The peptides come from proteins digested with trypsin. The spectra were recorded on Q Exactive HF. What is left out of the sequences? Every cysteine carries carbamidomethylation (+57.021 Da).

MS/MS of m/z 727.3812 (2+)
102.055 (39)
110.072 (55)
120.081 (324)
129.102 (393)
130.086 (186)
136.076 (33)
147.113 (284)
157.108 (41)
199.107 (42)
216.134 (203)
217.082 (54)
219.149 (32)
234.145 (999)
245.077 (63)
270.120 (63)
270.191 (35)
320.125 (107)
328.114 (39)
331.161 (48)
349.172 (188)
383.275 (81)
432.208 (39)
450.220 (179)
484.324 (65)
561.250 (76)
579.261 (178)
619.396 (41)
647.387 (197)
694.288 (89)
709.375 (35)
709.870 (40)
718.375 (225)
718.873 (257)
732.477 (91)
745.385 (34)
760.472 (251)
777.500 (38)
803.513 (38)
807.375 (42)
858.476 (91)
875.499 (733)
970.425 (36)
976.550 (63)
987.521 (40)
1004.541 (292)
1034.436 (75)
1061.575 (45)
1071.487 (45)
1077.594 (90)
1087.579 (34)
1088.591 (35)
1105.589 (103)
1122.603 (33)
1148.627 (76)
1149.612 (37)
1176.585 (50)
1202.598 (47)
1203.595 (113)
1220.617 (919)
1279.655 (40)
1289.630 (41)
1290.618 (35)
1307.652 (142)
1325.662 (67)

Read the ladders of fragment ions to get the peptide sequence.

With m/z 727.3812 and charge 2+, the precursor has a neutral mass of 1452.748 Da.

The y series goes from the C-terminus, and its starting value is water plus a proton (19.018):
y1 147.113: +128.095 = K
y2 234.145: +87.032 = S
y3 349.172: +115.027 = D
y4 450.220: +101.048 = T
y5 579.261: +129.041 = E
y6 694.288: +115.027 = a gap consistent with D
y7 807.375: +113.087 = L/I
y9 1071.487: +264.112 = tentatively T + Y, order unknown
From the final y ion to the full peptide (MH+): 382.27 = residues left unassigned

b ions in order from the N-terminus, measured from a proton (1.007):
b2 270.191: +269.184 = tentatively L/I + R, order unknown
b3 383.275: +113.084 = L/I
b4 484.324: +101.049 = T
b5 647.387: +163.063 = Y
b6 760.472: +113.085 = L/I
b7 875.499: +115.027 = a gap consistent with D
b8 1004.541: +129.042 = E
b9 1105.589: +101.048 = T
b10 1220.617: +115.028 = D
b11 1307.652: +87.035 = S
MH+ less water exceeds the last b ion by 128.09, corresponding to K

From these steps alone: <269.184>LTYL<115.027>ETDSK. Read L as L or I.

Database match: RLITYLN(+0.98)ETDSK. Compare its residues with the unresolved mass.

269.184 = RL (calculated 269.185)
115.027 = N(+0.98) (calculated 115.027)
Whole peptide: calculated 1452.746 Da, measured 1452.748.

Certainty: 0.99
Fragment assignments: 102.055 is immonium E; 129.102 is y1-18; 130.086 is y1-17; 136.076 is immonium Y; 147.113 is y1; 216.134 is y2-18; 217.082 is int TD; 234.145 is y2; 245.077 is int N(+0.98)E; 270.191 is b2; 331.161 is y3-18; 349.172 is y3; 383.275 is b3; 432.208 is y4-18; 450.220 is y4; 484.324 is b4; 561.250 is y5-18; 579.261 is y5; 619.396 is a5; 647.387 is b5; 694.288 is y6; 718.375 is precursor-18^2; 718.873 is precursor-17^2; 732.477 is a6; 760.472 is b6; 807.375 is y7; 858.476 is b7-17; 875.499 is b7; 976.550 is a8; 987.521 is b8-17; 1004.541 is b8; 1071.487 is y9; 1077.594 is a9; 1087.579 is b9-18; 1088.591 is b9-18 iso1; 1105.589 is b9; 1202.598 is b10-18; 1203.595 is b10-17; 1220.617 is b10; 1279.655 is a11; 1289.630 is b11-18; 1290.618 is b11-17; 1307.652 is b11